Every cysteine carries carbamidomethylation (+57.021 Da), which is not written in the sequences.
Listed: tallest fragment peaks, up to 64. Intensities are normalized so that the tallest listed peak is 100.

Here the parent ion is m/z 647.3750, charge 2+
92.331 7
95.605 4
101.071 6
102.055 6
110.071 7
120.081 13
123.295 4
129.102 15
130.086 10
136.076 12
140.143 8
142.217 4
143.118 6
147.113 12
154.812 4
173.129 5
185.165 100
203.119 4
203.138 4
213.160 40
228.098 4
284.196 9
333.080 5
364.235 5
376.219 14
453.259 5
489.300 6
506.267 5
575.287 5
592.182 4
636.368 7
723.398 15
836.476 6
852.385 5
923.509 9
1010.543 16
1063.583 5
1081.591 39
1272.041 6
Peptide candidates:
  LVASSLSFLSAAK [very strong, 99%]
Formula: C59H100N14O18
Monoisotopic mass: 1292.7340 Da
Share of listed intensity explained: 73%
Cleavages seen: 9 of 12
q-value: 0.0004
Order not shown by the fragments: L1-V2, S10-A12
Explained peaks:
120.081 immonium F
129.102 y1-H2O
130.086 y1-NH3
147.113 y1
185.165 a2
213.160 b2
284.196 b3
376.219 y4
453.259 y9-H2O^2
489.300 y5
636.368 y6
723.398 y7
836.476 y8
923.509 y9
1010.543 y10
1063.583 y11-H2O
1081.591 y11

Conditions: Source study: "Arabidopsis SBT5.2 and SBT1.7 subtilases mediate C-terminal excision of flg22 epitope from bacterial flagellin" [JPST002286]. Sample details: organism: Arabidopsis thaliana; strain: Columbia; material: native 2D gel piece of submerged culture medium; genotype: wild type; medium: B5 liquid medium with 1% sucrose; extract: in-gel Lys-C/trypsin digest. Peptides were generated by digestion with trypsin. Instrument = Q Exactive; fragmentation = HCD.